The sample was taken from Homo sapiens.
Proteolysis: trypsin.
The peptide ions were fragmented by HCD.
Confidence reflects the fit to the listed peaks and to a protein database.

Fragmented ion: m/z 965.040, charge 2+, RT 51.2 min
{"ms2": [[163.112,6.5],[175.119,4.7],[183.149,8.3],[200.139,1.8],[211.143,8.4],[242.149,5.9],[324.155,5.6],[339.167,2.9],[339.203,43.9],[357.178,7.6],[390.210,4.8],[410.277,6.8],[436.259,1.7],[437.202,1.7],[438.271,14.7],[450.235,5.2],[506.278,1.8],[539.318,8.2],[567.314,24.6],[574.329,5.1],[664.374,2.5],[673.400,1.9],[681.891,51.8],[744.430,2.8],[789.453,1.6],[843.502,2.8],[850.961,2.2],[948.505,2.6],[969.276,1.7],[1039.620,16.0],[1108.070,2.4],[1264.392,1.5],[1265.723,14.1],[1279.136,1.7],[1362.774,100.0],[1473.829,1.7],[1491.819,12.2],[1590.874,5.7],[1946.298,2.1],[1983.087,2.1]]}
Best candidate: PLQVEPPEPVVAVALGASR [confident]
Modified residues: none | Calculated monoisotopic mass: 1928.0731 Da | Cleavages seen: 12 of 18 | Protein: Mucosal addressin cell adhesion molecule 1 (MADCAM1, Q13477) | Species: Homo sapiens | Neutral mass: 1928.065 Da
What each peak is:
y1: 175.119
a2: 183.149
b2: 211.143
int LQ: 242.149
int EPP: 324.155
int QVE-H2O: 339.167
b3: 339.203
int QVE: 357.178
y4: 390.210
a4: 410.277
b4: 438.271
a5: 539.318
b5: 567.314
y6: 574.329
b6: 664.374
y7: 673.400
y14++: 681.891
y8: 744.430
y9: 843.502
y11: 1039.620
y13: 1265.723
y14: 1362.774
y15: 1491.819
y16: 1590.874